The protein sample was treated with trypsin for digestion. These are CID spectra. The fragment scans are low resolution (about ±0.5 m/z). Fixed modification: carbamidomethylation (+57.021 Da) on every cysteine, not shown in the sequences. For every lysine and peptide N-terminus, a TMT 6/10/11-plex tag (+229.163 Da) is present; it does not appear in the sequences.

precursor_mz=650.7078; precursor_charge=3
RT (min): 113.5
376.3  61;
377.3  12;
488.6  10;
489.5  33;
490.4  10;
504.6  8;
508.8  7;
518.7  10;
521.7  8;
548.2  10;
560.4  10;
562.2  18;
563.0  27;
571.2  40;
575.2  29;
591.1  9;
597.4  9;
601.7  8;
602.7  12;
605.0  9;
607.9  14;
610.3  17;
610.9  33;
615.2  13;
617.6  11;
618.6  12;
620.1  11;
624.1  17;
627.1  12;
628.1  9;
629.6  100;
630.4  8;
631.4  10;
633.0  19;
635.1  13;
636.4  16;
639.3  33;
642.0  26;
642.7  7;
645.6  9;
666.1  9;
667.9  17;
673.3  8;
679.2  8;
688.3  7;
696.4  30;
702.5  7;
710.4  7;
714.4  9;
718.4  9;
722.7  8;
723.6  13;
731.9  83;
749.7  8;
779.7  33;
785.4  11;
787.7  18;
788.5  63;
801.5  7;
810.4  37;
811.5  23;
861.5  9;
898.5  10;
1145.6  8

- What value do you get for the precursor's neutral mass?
  First m/z − 1.00728, then × 3: 1949.102 Da.

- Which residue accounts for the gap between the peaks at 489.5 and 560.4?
  For a gap of 70.9, the match is alanine (A), with residue mass 71.0.

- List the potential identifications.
  EEPPQPQLANGALK (99%)

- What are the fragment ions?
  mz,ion
731.9,b12^2 or y12^2
376.3,y1
571.2,y9^2
810.4,b5
489.5,y2
575.2,b8^2
811.5,b5 iso1
610.3,b9^2
635.1,y10^2
377.3,y1 iso1
617.6,y4
560.4,y3
490.4,y2 iso1
518.7,b7^2

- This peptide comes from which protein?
  GEL complex subunit OPTI (Rab5if, Q9CQT9), residues 8 to 21.

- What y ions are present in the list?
  y1, y2, y3, y4, y9 and y10.